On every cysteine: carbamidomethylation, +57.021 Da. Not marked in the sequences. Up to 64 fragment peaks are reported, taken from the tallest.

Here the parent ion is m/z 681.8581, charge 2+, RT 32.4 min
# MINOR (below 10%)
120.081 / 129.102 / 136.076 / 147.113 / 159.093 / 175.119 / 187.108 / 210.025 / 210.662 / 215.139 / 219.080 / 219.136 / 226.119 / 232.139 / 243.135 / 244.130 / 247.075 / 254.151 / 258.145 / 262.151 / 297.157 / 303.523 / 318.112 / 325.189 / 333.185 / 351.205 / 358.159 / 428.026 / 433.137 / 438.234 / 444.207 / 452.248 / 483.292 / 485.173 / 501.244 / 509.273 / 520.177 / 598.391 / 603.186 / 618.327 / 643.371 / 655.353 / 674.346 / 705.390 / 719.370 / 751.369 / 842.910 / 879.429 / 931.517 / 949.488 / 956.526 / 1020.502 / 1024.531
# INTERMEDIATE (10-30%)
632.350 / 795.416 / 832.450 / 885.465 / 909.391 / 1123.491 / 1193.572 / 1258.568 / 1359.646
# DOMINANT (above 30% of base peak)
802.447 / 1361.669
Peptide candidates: {"GVSVAM[Oxidation]PPGVSAFK": "98%"}
Formula: C61H99N15O18S
Monoisotopic mass: 1361.7013 Da
Precursor mass error: +0.2 ppm
Bond coverage: 7 of 13
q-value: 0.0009
Measured neutral mass: 1361.702 Da
Stretches of unproven order: G1-S3, P8-V10, S11-F13
Identified fragments: 120.081 [Imm-F], 129.102 [a2], 147.113 [y1], 226.119 [b3-H2O], 244.130 [b3], 254.151 [internal PGV], 258.145 [internal SVA], 325.189 [b4-H2O], 351.205 [internal PPGV], 438.234 [internal PPGVS], 452.248 [y4], 509.273 [internal PPGVSA], 705.390 [y7], 802.447 [y8], 949.488 [y9], 956.526 [y10-CH4SO], 1020.502 [y10]
Probably mixed in: MDADVLTIENSR [z=2] - 175.119 [y1], 247.075 [b2], 262.151 [y2], 318.112 [b3], 433.137 [b4], 719.370 [y6], 832.450 [y7], 931.517 [y8]

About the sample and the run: The sample analysed here came from Chlamydomonas reinhardtii. The sample: material: cells, membrane-enriched pellet; treatment: control (UV-B blocked); time: 16 h; medium: High Salt Medium. The proteins were cleaved with trypsin. MS used: Q Exactive HF.